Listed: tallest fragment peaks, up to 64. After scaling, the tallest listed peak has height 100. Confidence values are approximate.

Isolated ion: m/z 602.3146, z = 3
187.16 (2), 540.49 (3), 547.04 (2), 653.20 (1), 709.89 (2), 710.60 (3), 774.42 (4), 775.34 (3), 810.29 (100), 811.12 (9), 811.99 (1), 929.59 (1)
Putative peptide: SVAENIVYGAFDVVHGK - probable
Modified residues: none; Chemical formula: C82H125N21O25; Precursor mass error: +3.6 ppm; Explained intensity: 83%; Bonds covered: 3 of 16; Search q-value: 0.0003; Precursor neutral mass: 1803.922 Da; Order not fixed by the main ion series: S1-V2, E4-Y8, G9-K17
Assignments: 810.29 [y15++], 774.42 [y14++], 540.49 [y15+++], 929.59 [y9]

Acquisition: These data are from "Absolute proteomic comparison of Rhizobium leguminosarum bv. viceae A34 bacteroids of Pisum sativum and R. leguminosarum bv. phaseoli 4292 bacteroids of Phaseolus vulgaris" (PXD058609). Conditions of this sample: material: root nodule bacteroids. Protease: trypsin. Fragmentation was carried out by CID, with LTQ Orbitrap as the instrument. Fragment m/z values are accurate only to about 0.5.